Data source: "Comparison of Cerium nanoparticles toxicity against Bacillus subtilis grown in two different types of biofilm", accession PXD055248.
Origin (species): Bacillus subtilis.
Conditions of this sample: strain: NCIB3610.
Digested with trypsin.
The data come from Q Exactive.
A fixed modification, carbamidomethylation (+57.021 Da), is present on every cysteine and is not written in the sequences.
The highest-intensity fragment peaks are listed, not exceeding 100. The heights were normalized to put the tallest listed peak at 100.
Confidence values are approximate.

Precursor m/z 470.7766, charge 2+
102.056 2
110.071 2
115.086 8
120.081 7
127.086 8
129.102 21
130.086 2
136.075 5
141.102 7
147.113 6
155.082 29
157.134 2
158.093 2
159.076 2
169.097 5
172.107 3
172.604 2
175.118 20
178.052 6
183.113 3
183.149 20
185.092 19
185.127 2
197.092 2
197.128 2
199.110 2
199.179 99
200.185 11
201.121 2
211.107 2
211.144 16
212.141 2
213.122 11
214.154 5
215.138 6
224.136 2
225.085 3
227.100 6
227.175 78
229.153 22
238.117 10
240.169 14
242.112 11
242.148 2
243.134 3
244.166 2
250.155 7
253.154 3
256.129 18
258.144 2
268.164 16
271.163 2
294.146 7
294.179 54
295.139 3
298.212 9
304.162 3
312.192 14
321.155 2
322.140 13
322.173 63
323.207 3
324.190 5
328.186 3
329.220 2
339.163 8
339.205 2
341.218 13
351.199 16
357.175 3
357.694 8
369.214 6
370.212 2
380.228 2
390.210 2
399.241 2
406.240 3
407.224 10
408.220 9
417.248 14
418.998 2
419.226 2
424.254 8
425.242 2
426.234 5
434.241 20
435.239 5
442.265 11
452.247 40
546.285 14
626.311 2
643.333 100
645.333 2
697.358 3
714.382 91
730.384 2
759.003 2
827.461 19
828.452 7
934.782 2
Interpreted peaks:
E immonium 102.06
int AP-28 141.10
int LA-28 157.13
y1-17 158.09
int AP 169.10
y1 175.12
int LA 185.13
int PE-28 199.11
a2 199.18
int EI-28 215.14
int PE 227.10
b2 227.18
int EI 243.13
b3 298.21
y2 304.16
y5^2 322.17
y6^2 357.69
y3 417.25
y4 546.29
y5-17 626.31
y5 643.33
y6-17 697.36
y6 714.38
y7 827.46
Top candidate: LLAPEIER
Posterior probability: 99%
Modifications: none
Formula: C42H73N11O13
Share of listed intensity explained: 48%
Bonds covered: 7 of 7
Protein's organism: Bacillus subtilis
Precursor neutral mass: 939.539 Da
Residues the ladder does not order: none